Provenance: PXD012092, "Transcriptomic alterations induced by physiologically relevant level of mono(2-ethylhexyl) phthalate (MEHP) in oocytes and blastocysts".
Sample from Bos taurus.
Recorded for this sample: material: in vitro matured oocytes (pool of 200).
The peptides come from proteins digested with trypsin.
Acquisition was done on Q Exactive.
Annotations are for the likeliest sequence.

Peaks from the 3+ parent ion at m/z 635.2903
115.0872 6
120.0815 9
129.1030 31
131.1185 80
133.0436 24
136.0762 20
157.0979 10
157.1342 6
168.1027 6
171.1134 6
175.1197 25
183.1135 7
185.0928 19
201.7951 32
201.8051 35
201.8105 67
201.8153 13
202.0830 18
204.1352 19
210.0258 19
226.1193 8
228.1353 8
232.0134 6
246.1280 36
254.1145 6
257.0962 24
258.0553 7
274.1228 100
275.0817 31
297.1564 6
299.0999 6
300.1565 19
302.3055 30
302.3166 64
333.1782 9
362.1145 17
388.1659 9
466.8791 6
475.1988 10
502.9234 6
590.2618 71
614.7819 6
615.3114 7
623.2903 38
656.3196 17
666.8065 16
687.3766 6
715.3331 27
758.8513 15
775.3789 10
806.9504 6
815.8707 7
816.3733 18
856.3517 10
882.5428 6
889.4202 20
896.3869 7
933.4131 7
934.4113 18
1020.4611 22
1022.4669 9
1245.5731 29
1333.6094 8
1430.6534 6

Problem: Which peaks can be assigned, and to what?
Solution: 204.1352 y2 +GK | 333.1782 y3 +E | 590.2618 y5 +PC(cam) | 775.3789 y7 +GK | 889.4202 y8 +N | 1020.4611 y9 +M | 1245.5731 y11 +PQ | 623.2903 y11^2 | 666.8065 y12^2 +S | 715.3331 y13^2 +P | 758.8513 y14^2 +S | 815.8707 y15^2 +N | 274.1228 b2 +LC(cam) | 388.1659 b3 +N | 475.1988 b4 +S | 129.1030 y1-18 | 614.7819 y11-17^2 | 246.1280 a2 | 362.1145 internal C(cam)NS | 656.3196 internal PQMNGK | 133.0436 immonium C(cam)

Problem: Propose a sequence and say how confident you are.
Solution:
1. LC(cam)NSPSPQMNGKPC(cam)EGK: 99%

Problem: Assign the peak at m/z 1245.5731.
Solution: What appears at m/z 1245.5731 is y11, namely the last 11 residues (PQMNGKPCEGK), charge 1+.

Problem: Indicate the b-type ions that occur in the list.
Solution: b2, b3 and b4.

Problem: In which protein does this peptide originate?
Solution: Thrombospondin-1 (THBS1, Q28178), residues 461 to 477.